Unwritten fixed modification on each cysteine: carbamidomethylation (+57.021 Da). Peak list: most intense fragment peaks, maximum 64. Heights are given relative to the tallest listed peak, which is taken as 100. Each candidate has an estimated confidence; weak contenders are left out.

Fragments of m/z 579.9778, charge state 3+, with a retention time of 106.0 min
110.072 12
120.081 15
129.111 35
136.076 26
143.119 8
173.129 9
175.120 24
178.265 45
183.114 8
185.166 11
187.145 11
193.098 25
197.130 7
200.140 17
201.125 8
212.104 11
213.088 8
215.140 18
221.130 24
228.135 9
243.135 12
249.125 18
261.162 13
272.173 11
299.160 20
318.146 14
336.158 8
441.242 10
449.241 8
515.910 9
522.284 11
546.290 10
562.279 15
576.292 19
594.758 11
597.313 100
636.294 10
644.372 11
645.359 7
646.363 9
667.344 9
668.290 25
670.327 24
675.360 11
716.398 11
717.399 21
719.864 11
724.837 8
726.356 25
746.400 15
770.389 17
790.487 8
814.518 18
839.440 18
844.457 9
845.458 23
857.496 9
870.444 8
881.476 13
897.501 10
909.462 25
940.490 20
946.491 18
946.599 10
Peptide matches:
1) QVLEQSLTLEPNNPR (confident)
Modified residues: none
Molecular formula: C74H124N22O26
Matched intensity: 26%
Backbone bonds with an ion: 7 of 14
Protein: Cytochrome-c-type biogenesis protein (cycH, Q2KAP2)
Location: 209-223
Order not shown by the fragments: Q1-V2, L3-L7, P11-N13
Interpreted peaks:
* 597.313 = y5
* 726.356 = y6
* 175.120 = y1
* 299.160 = y5^2+
* 940.490 = y8
* 839.440 = y7
* 200.140 = a2
* 881.476 = b8-18
* 272.173 = y2
* 667.344 = b6-18
* 228.135 = b2

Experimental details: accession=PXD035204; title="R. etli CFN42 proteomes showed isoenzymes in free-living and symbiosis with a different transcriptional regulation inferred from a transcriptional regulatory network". Species of origin: Rhizobium etli CFN 42. Sample conditions: strain: CFN42; material: bacteroids from root nodules; setting: symbiosis with Phaseolus vulgaris; time: 18 days post-inoculation. Enzyme used for proteolysis: trypsin. Run on LTQ, fragmented with HCD.